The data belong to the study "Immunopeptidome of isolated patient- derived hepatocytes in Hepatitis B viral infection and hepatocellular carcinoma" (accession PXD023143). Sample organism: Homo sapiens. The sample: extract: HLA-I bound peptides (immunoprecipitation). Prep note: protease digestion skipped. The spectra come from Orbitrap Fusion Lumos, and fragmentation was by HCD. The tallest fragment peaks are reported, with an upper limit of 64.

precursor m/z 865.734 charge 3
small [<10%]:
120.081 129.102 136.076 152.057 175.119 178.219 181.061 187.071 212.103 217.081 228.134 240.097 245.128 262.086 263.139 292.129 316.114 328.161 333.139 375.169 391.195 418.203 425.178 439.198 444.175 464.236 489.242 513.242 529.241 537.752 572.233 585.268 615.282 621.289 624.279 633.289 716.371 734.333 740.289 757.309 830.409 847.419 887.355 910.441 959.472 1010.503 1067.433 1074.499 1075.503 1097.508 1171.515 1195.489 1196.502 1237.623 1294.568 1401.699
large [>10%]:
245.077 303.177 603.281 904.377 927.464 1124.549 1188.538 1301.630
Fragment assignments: y1 175.119, y2 303.177, y3 418.203, y4 489.242, y5 603.281, y6 716.371, y7 830.409, y8 927.464, y8^2 464.236, y9 1074.499, y9^2 537.752, y10 1188.538, y11 1301.630, b2 245.077, b3 316.114, b4 444.175, b5 572.233, b7 757.309, b8 904.377, b9 1067.433, b10 1195.489, b11 1294.568, y5-18 585.268, y8-17 910.441, y9-64 1010.503, y9-17^2 529.241, y10-64 1124.549, y10-17 1171.515, y11-64 1237.623, b7-17 740.289, b8-17 887.355, a2 217.081, int(AD) 187.071, int(PN) 212.103, int(QV) 228.134, int(NM(ox)) 262.086, int(YQ) 292.129, int(AQQ) 328.161, int(LNM(ox)) 375.169, int(YQV) 391.195, int(FYQ) 439.198, immonium F 120.081, immonium Y 136.076, y9 iso1 1075.503, b10 iso1 1196.502
Best candidate: DEAQQNAFYQVLNM(ox)PNLNADQR (confident, 99%)
Modified residues: oxidation on M14
Chemical formula: C109H167N33O39S
Matched intensity: 85%
Protein's organism: Staphylococcus aureus
Neutral mass: 2594.180 Da